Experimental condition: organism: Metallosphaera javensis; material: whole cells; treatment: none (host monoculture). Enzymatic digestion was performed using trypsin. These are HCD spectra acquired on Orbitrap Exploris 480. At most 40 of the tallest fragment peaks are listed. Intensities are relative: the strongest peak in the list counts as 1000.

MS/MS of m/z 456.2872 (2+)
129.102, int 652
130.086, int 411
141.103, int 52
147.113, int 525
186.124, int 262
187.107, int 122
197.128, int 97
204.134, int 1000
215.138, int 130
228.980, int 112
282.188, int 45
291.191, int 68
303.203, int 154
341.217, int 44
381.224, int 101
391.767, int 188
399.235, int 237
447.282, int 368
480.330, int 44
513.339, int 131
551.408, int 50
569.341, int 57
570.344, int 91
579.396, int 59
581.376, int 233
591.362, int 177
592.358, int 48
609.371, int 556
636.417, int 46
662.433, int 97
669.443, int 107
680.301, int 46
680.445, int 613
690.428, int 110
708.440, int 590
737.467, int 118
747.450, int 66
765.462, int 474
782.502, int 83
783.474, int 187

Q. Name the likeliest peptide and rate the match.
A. ELRPLVGK, 0.99

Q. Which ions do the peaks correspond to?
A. y1 = 147.113; y2 = 204.134; y3 = 303.203; y5 = 513.339; y6 = 669.443; y7^2+ = 391.767; b3 = 399.235; b5 = 609.371; b6 = 708.440; b7 = 765.462; y1-H2O = 129.102; y1-NH3 = 130.086; y2-H2O = 186.124; y2-NH3 = 187.107; b3-H2O = 381.224; b5-H2O = 591.362; b6-H2O = 690.428; b7-H2O = 747.450; a2 = 215.138; a5 = 581.376; a6 = 680.445; a7 = 737.467; p-H2O^2+ = 447.282; int(LRPL) = 480.330

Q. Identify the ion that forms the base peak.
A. Ion: y2. m/z: 204.134. Corresponds to the last 2 residues (GK), charge 1+.

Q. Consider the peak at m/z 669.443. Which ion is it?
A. The m/z 669.443 peak is y6, meaning the last 6 residues (RPLVGK), charge 1+.

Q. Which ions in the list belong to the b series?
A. b3, b5, b6 and b7.

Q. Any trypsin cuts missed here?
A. None were missed.